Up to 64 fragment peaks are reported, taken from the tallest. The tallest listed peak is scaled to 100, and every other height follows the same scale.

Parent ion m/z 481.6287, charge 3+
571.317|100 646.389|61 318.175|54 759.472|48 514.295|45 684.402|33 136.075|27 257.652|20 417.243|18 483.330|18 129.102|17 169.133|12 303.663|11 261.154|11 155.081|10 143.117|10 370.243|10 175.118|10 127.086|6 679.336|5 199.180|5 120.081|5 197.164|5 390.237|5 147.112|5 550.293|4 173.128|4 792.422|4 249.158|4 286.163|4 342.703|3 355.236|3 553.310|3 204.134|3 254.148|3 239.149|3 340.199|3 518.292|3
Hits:
* KQILYLLGPVGGGK (firm)
Chemical formula: C68H115N17O17
Precursor mass error: -1.0 ppm
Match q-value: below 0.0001
What each peak is:
571.317|100 [y7] 646.389|61 [b5] 318.175|54 [y4] 759.472|48 [b6] 514.295|45 [y6] 684.402|33 [y8] 136.075|27 [imm. Y] 257.652|20 [y6++] 417.243|18 [y5] 483.330|18 [b4] 129.102|17 [y1-H2O] 169.133|12 [unknown] 303.663|11 [unknown] 261.154|11 [y3] 155.081|10 [int GP] 143.117|10 [unknown] 370.243|10 [b3] 175.118|10 [unknown] 127.086|6 [int GP-CO] 679.336|5 [unknown] 199.180|5 [unknown] 120.081|5 [unknown] 197.164|5 [unknown] 390.237|5 [int ILY] 147.112|5 [y1] 550.293|4 [unknown] 173.128|4 [unknown] 792.422|4 [unknown] 249.158|4 [unknown] 286.163|4 [y7++] 342.703|3 [y8++] 355.236|3 [unknown] 553.310|3 [unknown] 204.134|3 [y2] 254.148|3 [int GPV] 239.149|3 [b2-H2O] 340.199|3 [unknown] 518.292|3 [int QILY]

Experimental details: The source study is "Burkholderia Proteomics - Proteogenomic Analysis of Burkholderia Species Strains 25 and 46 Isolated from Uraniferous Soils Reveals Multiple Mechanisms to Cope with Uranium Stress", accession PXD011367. This sample is of Burkholderia sp. H5.7(2011) origin. Experimental condition: strain: SRS-46; genome: SAMN08567954; material: cells; treatment: uranyl nitrate; dose: 1000 µM uranium; time: 1 day; medium: 4 M medium with 0.04% yeast extract. The proteins underwent trypsin digestion. Acquisition was done on Q Exactive.